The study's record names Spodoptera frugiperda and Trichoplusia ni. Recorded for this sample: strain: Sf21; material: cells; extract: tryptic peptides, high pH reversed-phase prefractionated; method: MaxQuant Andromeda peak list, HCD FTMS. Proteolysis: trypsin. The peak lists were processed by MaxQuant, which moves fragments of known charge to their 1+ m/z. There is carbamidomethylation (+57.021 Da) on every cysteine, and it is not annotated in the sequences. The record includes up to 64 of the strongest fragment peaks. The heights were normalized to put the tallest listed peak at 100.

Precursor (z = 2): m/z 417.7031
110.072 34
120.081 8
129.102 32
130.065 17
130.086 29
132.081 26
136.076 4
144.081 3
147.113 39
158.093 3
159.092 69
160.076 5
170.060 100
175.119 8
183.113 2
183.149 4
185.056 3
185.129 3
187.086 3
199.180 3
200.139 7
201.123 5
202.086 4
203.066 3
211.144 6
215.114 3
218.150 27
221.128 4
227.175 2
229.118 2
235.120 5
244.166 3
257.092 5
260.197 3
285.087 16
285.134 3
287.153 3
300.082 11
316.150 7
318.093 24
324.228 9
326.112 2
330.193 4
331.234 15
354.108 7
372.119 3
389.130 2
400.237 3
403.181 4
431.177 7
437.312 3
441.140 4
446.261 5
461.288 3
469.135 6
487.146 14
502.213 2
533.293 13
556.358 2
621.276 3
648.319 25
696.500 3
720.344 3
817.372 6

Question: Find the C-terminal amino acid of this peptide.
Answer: It is lysine (K).

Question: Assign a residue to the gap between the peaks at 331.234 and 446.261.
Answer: The match is aspartate (D): gap 115.027, residue mass 115.027.

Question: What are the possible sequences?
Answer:
  WDSDLAK	secure

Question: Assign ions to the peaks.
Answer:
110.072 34 none
120.081 8 none
129.102 32 y1-H2O
130.065 17 none
130.086 29 y1-NH3
132.081 26 none
136.076 4 none
144.081 3 none
147.113 39 y1
158.093 3 none
159.092 69 immonium W
160.076 5 none
170.060 100 none
175.119 8 none
183.113 2 none
183.149 4 none
185.056 3 none
185.129 3 none
187.086 3 none
199.180 3 none
200.139 7 y2-H2O
201.123 5 y2-NH3
202.086 4 none
203.066 3 none
211.144 6 none
215.114 3 none
218.150 27 y2
221.128 4 none
227.175 2 none
229.118 2 none
235.120 5 none
244.166 3 none
257.092 5 none
260.197 3 none
285.087 16 none
285.134 3 none
287.153 3 none
300.082 11 int DSD-H2O
316.150 7 y6-NH3++
318.093 24 int DSD
324.228 9 none
326.112 2 none
330.193 4 none
331.234 15 y3
354.108 7 none
372.119 3 none
389.130 2 none
400.237 3 none
403.181 4 none
431.177 7 int DSDL
437.312 3 none
441.140 4 none
446.261 5 y4
461.288 3 none
469.135 6 none
487.146 14 none
502.213 2 none
533.293 13 y5
556.358 2 none
621.276 3 none
648.319 25 y6
696.500 3 none
720.344 3 none
817.372 6 none